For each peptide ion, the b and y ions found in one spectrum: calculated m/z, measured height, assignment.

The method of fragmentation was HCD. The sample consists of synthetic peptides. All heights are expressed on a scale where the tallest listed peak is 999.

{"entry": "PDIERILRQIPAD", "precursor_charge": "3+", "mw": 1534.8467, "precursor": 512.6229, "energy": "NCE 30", "msms": [[719.904, 999, "y12++"], [617.867, 779, "b10++"], [662.391, 430, "y11++"], [701.912, 320, "b12++"], [302.135, 190, "y3"], [561.325, 190, "b9++"], [134.045, 160, "y1"], [213.087, 90, "b2"], [605.849, 70, "y10++"], [497.296, 50, "b8++"], [541.327, 20, "y9++"], [666.393, 20, "b11++"], [205.082, 10, "y2"], [925.547, 10, "y8"]]}

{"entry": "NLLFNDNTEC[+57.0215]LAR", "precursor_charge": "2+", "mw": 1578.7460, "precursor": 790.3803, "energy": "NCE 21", "msms": [[341.218, 999, "b3"], [1239.542, 982, "y10"], [228.134, 649, "b2"], [1092.474, 633, "y9"], [676.817, 616, "y11++"], [1352.626, 300, "y11"], [488.287, 200, "b4"], [978.431, 200, "y8"], [246.156, 150, "y2"], [863.404, 150, "y7"], [175.119, 133, "y1"], [519.271, 133, "y4"], [620.275, 117, "y10++"], [749.361, 117, "y6"], [648.313, 100, "y5"], [733.359, 83, "y12++"], [359.240, 67, "y3"], [602.330, 50, "b5"], [717.357, 50, "b6"], [546.741, 33, "y9++"], [1221.521, 33, "b10"], [1061.490, 17, "b9"], [1334.604, 17, "b11"], [1405.642, 17, "b12"]]}

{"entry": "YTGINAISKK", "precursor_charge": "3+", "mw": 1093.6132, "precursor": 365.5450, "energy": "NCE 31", "msms": [[362.240, 999, "y3"], [147.113, 881, "y1"], [660.404, 852, "y6"], [475.324, 470, "y4"], [546.361, 441, "y5"], [275.208, 294, "y2"], [415.758, 294, "y8++"], [466.282, 206, "y9++"], [265.118, 176, "b2"], [330.706, 88, "y6++"], [387.248, 88, "y7++"], [549.267, 88, "b5"], [773.488, 88, "y7"], [830.509, 88, "y8"], [238.166, 59, "y4++"], [322.140, 59, "b3"], [435.224, 59, "b4"], [620.304, 29, "b6"]]}

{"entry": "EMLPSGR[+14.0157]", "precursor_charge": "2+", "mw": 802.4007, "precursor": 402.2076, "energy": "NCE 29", "msms": [[430.241, 999, "y4"], [215.624, 330, "y4++"], [543.325, 190, "y5"], [261.090, 160, "b2"], [333.188, 150, "y3"], [189.135, 50, "y1"], [246.156, 30, "y2"], [272.166, 30, "y5++"], [674.365, 10, "y6"]]}

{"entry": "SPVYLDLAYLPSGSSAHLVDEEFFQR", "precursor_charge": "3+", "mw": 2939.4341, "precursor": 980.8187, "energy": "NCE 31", "msms": [[903.426, 999, "y16++"], [284.160, 470, "b3"], [1069.495, 300, "y8"], [185.092, 280, "b2"], [855.400, 280, "y6"], [447.224, 260, "b4"], [959.968, 260, "y17++"], [1182.579, 240, "y9"], [970.427, 230, "y7"], [1805.845, 210, "y16"], [1319.638, 190, "y10"], [675.335, 160, "b6"], [1041.500, 150, "y18++"], [1077.019, 140, "y19++"], [175.119, 120, "y1"], [560.308, 100, "b5"], [597.314, 100, "y4"], [660.323, 80, "y10++"], [726.357, 80, "y5"], [859.456, 80, "b8"], [811.384, 70, "y14++"], [1390.675, 70, "y11"], [303.178, 50, "y2"], [1191.074, 50, "y21++"], [1133.561, 40, "y20++"], [788.419, 30, "b7"], [1477.707, 30, "y12"], [450.246, 20, "y3"], [1022.519, 20, "b9"], [1247.616, 20, "y22++"], [1564.739, 20, "y13"]]}

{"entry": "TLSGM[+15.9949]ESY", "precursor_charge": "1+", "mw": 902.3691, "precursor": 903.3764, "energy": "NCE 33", "msms": [[182.081, 999, "y1"], [215.139, 749, "b2"], [359.193, 678, "b4"], [506.228, 678, "b5"], [545.191, 606, "y4"], [635.271, 606, "b6"], [689.245, 571, "y6"], [722.303, 464, "b7"], [269.113, 428, "y2"], [302.171, 392, "b3"], [398.156, 392, "y3"], [602.213, 285, "y5"], [802.329, 143, "y7"]]}

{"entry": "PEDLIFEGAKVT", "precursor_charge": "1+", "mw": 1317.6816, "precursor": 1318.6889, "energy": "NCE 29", "msms": [[455.214, 999, "b4"], [342.130, 549, "b3"], [568.298, 430, "b5"], [751.398, 340, "y7"], [715.366, 240, "b6"], [604.330, 190, "y6"], [844.409, 190, "b7"], [972.467, 190, "b9"], [1100.562, 170, "b10"], [1199.631, 150, "b11"], [347.229, 120, "y3"], [475.287, 100, "y5"]]}

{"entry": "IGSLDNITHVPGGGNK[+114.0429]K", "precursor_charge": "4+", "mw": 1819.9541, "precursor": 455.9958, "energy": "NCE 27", "msms": [[771.411, 999, "y7"], [725.873, 899, "y13++"], [386.209, 589, "y7++"], [668.360, 280, "y12++"], [171.113, 260, "b2"], [674.358, 260, "y6"], [554.797, 230, "y10++"], [782.416, 170, "y14++"], [617.337, 160, "y5"], [147.113, 100, "y1"], [258.145, 100, "b3"], [560.315, 100, "y4"], [486.256, 90, "b5"], [611.339, 90, "y11++"], [870.479, 90, "y8"], [280.661, 80, "y4++"], [503.294, 80, "y3"], [825.932, 80, "y15++"], [504.273, 60, "y9++"], [389.251, 50, "y2"], [435.743, 50, "y8++"], [476.248, 50, "b9++"], [521.946, 50, "y14+++"], [569.964, 50, "y16+++"], [600.299, 50, "b6"], [574.309, 40, "b11++"], [1007.538, 40, "y9"], [371.229, 30, "b4"]]}

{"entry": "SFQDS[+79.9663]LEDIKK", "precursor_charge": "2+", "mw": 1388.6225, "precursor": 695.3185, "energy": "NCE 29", "msms": [[147.113, 999, "y1"], [235.108, 949, "b2"], [275.208, 829, "y2"], [388.292, 689, "y3"], [632.361, 649, "y5"], [503.319, 619, "y4"], [1027.471, 549, "y8"], [912.444, 470, "y7"], [363.166, 420, "b3"], [651.802, 420, "y10++"], [745.445, 280, "y6"], [478.193, 230, "b4"]]}

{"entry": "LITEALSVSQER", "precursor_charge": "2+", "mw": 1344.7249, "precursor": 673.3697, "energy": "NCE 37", "msms": [[705.353, 999, "y6"], [1119.564, 739, "y10"], [889.474, 619, "y8"], [818.437, 599, "y7"], [227.175, 480, "b2"], [519.252, 430, "y4"], [175.119, 350, "y1"], [618.321, 290, "y5"], [1018.516, 260, "y9"], [328.223, 120, "b3"], [432.220, 80, "y3"], [304.162, 70, "y2"], [528.303, 60, "b5"], [457.266, 40, "b4"], [1232.648, 30, "y11"]]}